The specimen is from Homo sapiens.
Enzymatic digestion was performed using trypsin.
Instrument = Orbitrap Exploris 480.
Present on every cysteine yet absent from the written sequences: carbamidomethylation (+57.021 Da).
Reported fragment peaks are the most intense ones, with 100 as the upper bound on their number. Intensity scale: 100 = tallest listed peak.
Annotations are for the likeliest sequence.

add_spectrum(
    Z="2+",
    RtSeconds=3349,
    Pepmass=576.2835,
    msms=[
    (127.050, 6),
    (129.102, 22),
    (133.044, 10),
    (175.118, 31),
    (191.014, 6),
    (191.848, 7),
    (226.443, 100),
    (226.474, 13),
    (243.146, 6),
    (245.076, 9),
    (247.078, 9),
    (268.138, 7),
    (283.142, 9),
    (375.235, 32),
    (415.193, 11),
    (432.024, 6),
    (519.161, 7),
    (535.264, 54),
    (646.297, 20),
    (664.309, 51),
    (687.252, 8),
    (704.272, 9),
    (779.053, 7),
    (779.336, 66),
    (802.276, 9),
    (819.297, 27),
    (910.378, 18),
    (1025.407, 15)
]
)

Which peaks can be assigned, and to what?
175.12 y1 +R, 664.31 y5, 779.34 y6 +D, 910.38 y7 +M, 646.30 y5-H2O, 133.04 C(cam) immonium

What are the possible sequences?
KLMDLECSR
ID confidence: 98%
Apparently also in the isolation window: DGKNCEDMDECSIR, 3+, precursor 576.89. Ions: 375.24 y3, 415.19 b4, 535.26 y4, 819.30 b7, 1025.41 y8